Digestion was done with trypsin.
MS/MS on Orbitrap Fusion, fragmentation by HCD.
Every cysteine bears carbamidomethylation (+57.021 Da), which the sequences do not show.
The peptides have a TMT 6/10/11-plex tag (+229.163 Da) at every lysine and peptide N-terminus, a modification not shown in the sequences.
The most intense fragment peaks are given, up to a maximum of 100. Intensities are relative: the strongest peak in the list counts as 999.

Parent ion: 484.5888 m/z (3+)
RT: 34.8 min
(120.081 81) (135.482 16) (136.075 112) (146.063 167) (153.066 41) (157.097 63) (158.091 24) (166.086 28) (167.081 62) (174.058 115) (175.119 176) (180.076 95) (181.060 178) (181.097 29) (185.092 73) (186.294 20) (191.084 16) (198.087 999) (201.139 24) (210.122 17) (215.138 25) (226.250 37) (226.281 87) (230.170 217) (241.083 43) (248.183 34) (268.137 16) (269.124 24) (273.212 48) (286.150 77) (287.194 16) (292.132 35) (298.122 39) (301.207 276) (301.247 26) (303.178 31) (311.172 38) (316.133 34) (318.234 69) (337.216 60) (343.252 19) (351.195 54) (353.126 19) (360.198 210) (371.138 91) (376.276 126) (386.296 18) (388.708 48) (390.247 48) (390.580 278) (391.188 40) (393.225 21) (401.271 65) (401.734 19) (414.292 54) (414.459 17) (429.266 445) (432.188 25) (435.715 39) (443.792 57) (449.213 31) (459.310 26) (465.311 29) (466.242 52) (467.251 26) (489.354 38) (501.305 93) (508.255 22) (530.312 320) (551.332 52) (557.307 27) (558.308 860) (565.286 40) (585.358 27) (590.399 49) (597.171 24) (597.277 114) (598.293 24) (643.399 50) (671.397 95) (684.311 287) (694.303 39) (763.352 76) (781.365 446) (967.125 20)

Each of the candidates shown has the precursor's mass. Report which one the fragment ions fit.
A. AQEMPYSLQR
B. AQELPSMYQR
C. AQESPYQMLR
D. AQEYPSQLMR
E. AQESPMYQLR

AQELPSMYQR, candidate B. Matched ions (b and y): 5 for A, 11 for B, 5 for C, 5 for D and 4 for E.

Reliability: very high, 99%
Fragment annotation: Imm-Y (136.075), int PS-28 (157.097), y1-17 (158.091), int PS-18 (167.081), y1 (175.119), int PS (185.092), cleaved tag (230.170), a1 (273.212), y2-17 (286.150), int PSM-18 (298.122), b1 (301.207), y2 (303.178), int PSM (316.133), y6^2 (391.188), a2 (401.271), b2 (429.266), y3-17 (449.213), y3 (466.242), a3 (530.312), b3 (558.308), y4 (597.277), a4 (643.399), b4 (671.397), y5 (684.311), y6-18 (763.352), y6 (781.365)